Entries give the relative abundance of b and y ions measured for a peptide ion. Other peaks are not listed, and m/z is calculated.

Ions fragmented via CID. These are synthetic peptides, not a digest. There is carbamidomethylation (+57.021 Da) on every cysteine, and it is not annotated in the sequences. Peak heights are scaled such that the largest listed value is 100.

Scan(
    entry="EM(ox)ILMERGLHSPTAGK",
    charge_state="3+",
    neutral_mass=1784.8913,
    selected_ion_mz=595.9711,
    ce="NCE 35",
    peaks={204.134: (2, "y2"), 237.140: (1, "y5 2+"), 275.171: (4, "y3"), 277.085: (7, "b2"), 280.656: (2, "y6 2+"), 349.185: (23, "y7 2+"), 376.219: (2, "y4"), 390.169: (7, "b3"), 405.727: (4, "y8 2+"), 434.238: (6, "y9 2+"), 460.222: (5, "b7 2+"), 473.272: (21, "y5"), 488.733: (3, "b8 2+"), 503.253: (13, "b4"), 512.288: (58, "y10 2+"), 545.275: (12, "b9 2+"), 560.304: (100, "y6"), 576.810: (63, "y11 2+"), 613.805: (15, "b10 2+"), 634.294: (13, "b5"), 642.330: (82, "y12 2+"), 657.321: (15, "b11 2+"), 697.363: (28, "y7"), 698.872: (86, "y13 2+"), 705.847: (3, "b12 2+"), 755.414: (43, "y14 2+"), 756.371: (73, "b13 2+"), 763.336: (45, "b6"), 791.889: (7, "b14 2+"), 810.447: (4, "y8"), 820.400: (33, "b15 2+"), 828.932: (5, "y15 2+"), 867.468: (5, "y9"), 919.438: (4, "b7"), 976.459: (2, "b8"), 1023.569: (1, "y10"), 1089.543: (3, "b9"), 1152.612: (1, "y11"), 1226.602: (1, "b10"), 1313.634: (1, "b11"), 1582.772: (1, "b14")}
)

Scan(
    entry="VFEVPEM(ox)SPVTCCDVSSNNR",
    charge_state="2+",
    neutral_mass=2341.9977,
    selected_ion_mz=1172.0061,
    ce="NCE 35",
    peaks={376.187: (3, "b3"), 403.205: (1, "y3"), 475.255: (2, "b4"), 490.237: (2, "y4"), 572.308: (1, "b5"), 577.269: (9, "y5"), 656.274: (1, "y11 2+"), 676.337: (5, "y6"), 704.801: (1, "y12 2+"), 748.317: (1, "y13 2+"), 791.364: (3, "y7"), 821.835: (1, "y14 2+"), 848.386: (4, "b7"), 886.356: (1, "y15 2+"), 934.882: (100, "y16 2+"), 951.395: (4, "y8"), 984.416: (26, "y17 2+"), 1032.471: (1, "b9"), 1048.938: (4, "y18 2+"), 1111.426: (8, "y9"), 1122.472: (1, "y19 2+"), 1131.539: (10, "b10"), 1212.473: (21, "y10"), 1232.587: (2, "b11"), 1311.542: (1, "y11"), 1392.617: (3, "b12"), 1408.594: (15, "y12"), 1495.626: (11, "y13"), 1552.648: (1, "b13"), 1642.662: (2, "y14"), 1667.675: (2, "b14"), 1766.743: (8, "b15"), 1771.704: (1, "y15"), 1853.775: (3, "b16"), 1868.757: (24, "y16"), 1940.807: (1, "b17"), 1967.826: (1, "y17")}
)

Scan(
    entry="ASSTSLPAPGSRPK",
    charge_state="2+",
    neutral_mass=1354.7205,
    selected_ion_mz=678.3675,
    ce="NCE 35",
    peaks={244.166: (1, "y2"), 246.108: (1, "b3"), 347.156: (1, "b4"), 400.267: (1, "y3"), 405.235: (3, "y8 2+"), 434.188: (1, "b5"), 461.777: (2, "y9 2+"), 487.299: (1, "y4"), 505.293: (1, "y10 2+"), 544.320: (1, "y5"), 547.272: (4, "b6"), 555.817: (2, "y11 2+"), 556.788: (1, "b12 2+"), 599.333: (4, "y12 2+"), 605.315: (1, "b13 2+"), 641.373: (25, "y6"), 642.849: (9, "y13 2+"), 644.325: (1, "b7"), 712.410: (4, "y7"), 715.362: (2, "b8"), 809.463: (100, "y8"), 812.415: (1, "b9"), 869.436: (1, "b10"), 922.547: (6, "y9"), 956.468: (1, "b11"), 1009.579: (3, "y10"), 1110.627: (1, "y11"), 1112.569: (2, "b12"), 1197.659: (1, "y12"), 1209.622: (1, "b13")}
)

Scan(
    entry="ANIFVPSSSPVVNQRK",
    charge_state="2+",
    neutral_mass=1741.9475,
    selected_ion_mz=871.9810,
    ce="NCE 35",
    peaks={299.171: (3, "b3"), 303.214: (1, "y2"), 431.272: (1, "y3"), 446.240: (6, "b4"), 464.272: (1, "y8 2+"), 507.788: (1, "y9 2+"), 545.308: (10, "b5"), 545.315: (10, "y4"), 551.304: (1, "y10 2+"), 599.831: (16, "y11 2+"), 642.361: (1, "b6"), 644.384: (3, "y5"), 649.365: (6, "y12 2+"), 722.899: (7, "y13 2+"), 729.393: (1, "b7"), 743.452: (2, "y6"), 779.441: (4, "y14 2+"), 816.425: (1, "b8"), 836.462: (2, "y15 2+"), 840.505: (13, "y7"), 903.457: (1, "b9"), 927.537: (4, "y8"), 1000.510: (1, "b10"), 1014.569: (2, "y9"), 1099.578: (1, "b11"), 1101.601: (3, "y10"), 1198.647: (100, "b12"), 1198.654: (100, "y11"), 1297.722: (6, "y12"), 1312.690: (1, "b13"), 1440.748: (1, "b14"), 1444.791: (2, "y13"), 1557.875: (1, "y14"), 1596.849: (1, "b15")}
)

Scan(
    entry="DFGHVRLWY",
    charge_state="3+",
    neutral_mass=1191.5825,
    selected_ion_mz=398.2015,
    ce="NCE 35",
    peaks={182.081: (33, "y1"), 229.095: (3, "b4 2+"), 263.103: (7, "b2"), 278.629: (2, "b5 2+"), 319.176: (1, "y4 2+"), 320.124: (12, "b3"), 356.680: (7, "b6 2+"), 368.160: (4, "y2"), 413.222: (7, "b7 2+"), 457.183: (5, "b4"), 465.751: (100, "y7 2+"), 506.262: (67, "b8 2+"), 539.285: (53, "y8 2+"), 556.251: (1, "b5"), 637.346: (2, "y4"), 736.414: (3, "y5"), 825.437: (2, "b7")}
)

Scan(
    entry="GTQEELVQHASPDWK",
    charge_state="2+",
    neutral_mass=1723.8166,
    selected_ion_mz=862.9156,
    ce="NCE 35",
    peaks={287.135: (1, "b3"), 333.192: (52, "y2"), 416.178: (5, "b4"), 420.704: (6, "y7 2+"), 448.219: (8, "y3"), 511.749: (4, "b9 2+"), 534.267: (4, "y9 2+"), 545.220: (61, "b5"), 545.272: (61, "y4"), 590.783: (14, "b11 2+"), 590.809: (14, "y10 2+"), 632.304: (34, "y5"), 639.310: (15, "b12 2+"), 655.330: (3, "y11 2+"), 658.304: (4, "b6"), 703.341: (31, "y6"), 757.373: (34, "b7"), 783.881: (19, "y13 2+"), 789.863: (26, "b14 2+"), 834.405: (35, "y14 2+"), 840.400: (100, "y7"), 885.431: (3, "b8"), 968.458: (23, "y8"), 1022.490: (21, "b9"), 1067.527: (24, "y9"), 1093.527: (30, "b10"), 1180.559: (98, "b11"), 1180.611: (98, "y10"), 1277.612: (2, "b12"), 1309.654: (8, "y11"), 1392.639: (68, "b13"), 1578.718: (12, "b14")}
)

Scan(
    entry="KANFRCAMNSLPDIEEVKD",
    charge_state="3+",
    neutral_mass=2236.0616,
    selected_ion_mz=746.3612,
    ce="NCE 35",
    peaks={231.129: (2, "b4 2+"), 262.140: (10, "y2"), 309.180: (1, "b5 2+"), 310.150: (1, "y5 2+"), 314.182: (2, "b3"), 361.208: (7, "y3"), 366.692: (1, "y6 2+"), 389.195: (2, "b6 2+"), 424.206: (2, "y7 2+"), 424.713: (2, "b7 2+"), 461.251: (2, "b4"), 472.732: (12, "y8 2+"), 490.234: (8, "b8 2+"), 490.251: (8, "y4"), 529.274: (5, "y9 2+"), 547.255: (7, "b9 2+"), 572.790: (5, "y10 2+"), 590.771: (8, "b10 2+"), 617.352: (6, "b5"), 619.293: (3, "y5"), 629.812: (11, "y11 2+"), 647.313: (100, "b11 2+"), 695.332: (4, "y12 2+"), 695.840: (4, "b12 2+"), 732.377: (18, "y6"), 753.353: (7, "b13 2+"), 777.382: (2, "b6"), 809.895: (17, "b14 2+"), 810.866: (10, "y14 2+"), 847.404: (5, "y7"), 848.420: (4, "b7"), 874.416: (16, "b15 2+"), 888.916: (5, "y15 2+"), 938.938: (65, "b16 2+"), 944.457: (92, "y8"), 962.451: (4, "y16 2+"), 979.460: (22, "b8"), 988.472: (80, "b17 2+"), 1019.472: (10, "y17 2+"), 1052.519: (5, "b18 2+"), 1054.991: (27, "y18 2+"), 1057.541: (9, "y9"), 1093.503: (4, "b9"), 1144.573: (8, "y10"), 1180.535: (2, "b10"), 1258.616: (4, "y11"), 1293.619: (11, "b11"), 1389.657: (1, "y12"), 1505.699: (1, "b13"), 1618.783: (1, "b14"), 1620.724: (1, "y14")}
)

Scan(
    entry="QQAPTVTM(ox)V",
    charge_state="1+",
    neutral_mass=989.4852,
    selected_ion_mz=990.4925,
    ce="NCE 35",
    peaks={328.162: (1, "b3"), 366.169: (8, "y3"), 425.214: (1, "b4"), 465.238: (4, "y4"), 526.262: (1, "b5"), 566.285: (1, "y5"), 625.330: (17, "b6"), 663.338: (100, "y6"), 726.378: (6, "b7"), 734.375: (39, "y7"), 862.434: (1, "y8"), 873.413: (8, "b8")}
)

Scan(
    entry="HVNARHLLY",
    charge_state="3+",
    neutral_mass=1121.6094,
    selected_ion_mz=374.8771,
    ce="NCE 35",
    peaks={119.071: (1, "b2 2+"), 182.081: (20, "y1"), 237.135: (1, "b2"), 289.662: (1, "b5 2+"), 295.165: (4, "y2"), 351.178: (1, "b3"), 351.208: (1, "y5 2+"), 358.191: (7, "b6 2+"), 386.727: (1, "y6 2+"), 408.249: (1, "y3"), 414.733: (35, "b7 2+"), 422.215: (1, "b4"), 443.748: (1, "y7 2+"), 471.275: (100, "b8 2+"), 493.283: (1, "y8 2+"), 545.308: (1, "y4"), 578.316: (1, "b5"), 701.409: (1, "y5"), 715.375: (1, "b6"), 828.459: (1, "b7"), 886.489: (1, "y7")}
)

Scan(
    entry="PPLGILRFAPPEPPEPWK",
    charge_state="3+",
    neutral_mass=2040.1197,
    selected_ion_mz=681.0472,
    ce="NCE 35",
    peaks={195.113: (1, "b2"), 215.626: (1, "y3 2+"), 280.147: (1, "y4 2+"), 308.197: (3, "b3"), 328.674: (1, "y5 2+"), 333.192: (5, "y2"), 365.218: (1, "b4"), 374.247: (5, "b7 2+"), 377.200: (8, "y6 2+"), 430.245: (34, "y3"), 441.721: (1, "y7 2+"), 447.782: (2, "b8 2+"), 478.302: (2, "b5"), 483.300: (19, "b9 2+"), 490.248: (3, "y8 2+"), 531.827: (8, "b10 2+"), 538.774: (38, "y9 2+"), 559.287: (1, "y4"), 574.293: (1, "y10 2+"), 580.353: (4, "b11 2+"), 591.386: (3, "b6"), 644.874: (42, "b12 2+"), 656.340: (5, "y5"), 693.401: (5, "b13 2+"), 725.878: (3, "y12 2+"), 741.927: (2, "b14 2+"), 747.488: (2, "b7"), 753.393: (55, "y6"), 782.420: (12, "y13 2+"), 806.448: (100, "b15 2+"), 838.962: (6, "y14 2+"), 882.436: (2, "y7"), 894.556: (2, "b8"), 924.014: (40, "y16 2+"), 948.014: (26, "b17 2+"), 965.593: (34, "b9"), 972.541: (73, "y17 2+"), 979.488: (17, "y8"), 1062.646: (1, "b10"), 1076.541: (21, "y9"), 1147.578: (1, "y10"), 1288.741: (12, "b12"), 1294.647: (2, "y11"), 1385.794: (1, "b13"), 1450.748: (1, "y12"), 1563.832: (1, "y13"), 1611.889: (1, "b15")}
)